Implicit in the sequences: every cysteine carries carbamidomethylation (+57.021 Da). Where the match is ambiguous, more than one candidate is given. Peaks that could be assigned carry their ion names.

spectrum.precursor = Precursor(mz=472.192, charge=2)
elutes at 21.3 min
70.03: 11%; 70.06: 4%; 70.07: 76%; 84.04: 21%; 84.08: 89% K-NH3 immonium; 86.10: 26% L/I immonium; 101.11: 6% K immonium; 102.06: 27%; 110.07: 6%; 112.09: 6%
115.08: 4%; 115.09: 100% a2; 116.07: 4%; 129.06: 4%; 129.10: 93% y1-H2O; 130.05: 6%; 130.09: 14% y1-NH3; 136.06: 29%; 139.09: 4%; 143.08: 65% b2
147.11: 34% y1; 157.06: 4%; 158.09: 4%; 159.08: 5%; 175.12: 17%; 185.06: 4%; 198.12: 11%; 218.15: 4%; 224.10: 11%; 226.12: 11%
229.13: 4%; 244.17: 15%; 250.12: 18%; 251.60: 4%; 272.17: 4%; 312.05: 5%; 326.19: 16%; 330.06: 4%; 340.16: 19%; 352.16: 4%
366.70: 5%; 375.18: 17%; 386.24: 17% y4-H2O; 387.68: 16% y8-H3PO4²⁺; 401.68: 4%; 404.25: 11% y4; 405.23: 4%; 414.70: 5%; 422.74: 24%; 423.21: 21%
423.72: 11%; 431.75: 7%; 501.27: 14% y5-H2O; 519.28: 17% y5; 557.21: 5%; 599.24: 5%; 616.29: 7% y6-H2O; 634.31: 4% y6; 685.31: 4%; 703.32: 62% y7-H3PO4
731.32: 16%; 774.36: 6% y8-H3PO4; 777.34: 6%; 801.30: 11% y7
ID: AAS(ph)DDGSLK, very likely / AASDDGS(ph)LK, long shot
The peaks do not settle the modification site.
Molecular formula: C34H59N10O19P
Explained intensity: 54%
Backbone bonds with an ion: 5 of 8
Measured neutral mass: 942.369 Da
Stretches of unproven order: G6-L8

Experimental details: The study's record names Macaca mulatta and Rattus norvegicus. The sample: material: dorsolateral prefrontal cortex; time: 28.6 years of age; age group: aged; extract: heat-stable fraction, TiO2 phosphopeptide enrichment. Digestion enzyme: trypsin. Spectra were acquired on Q Exactive.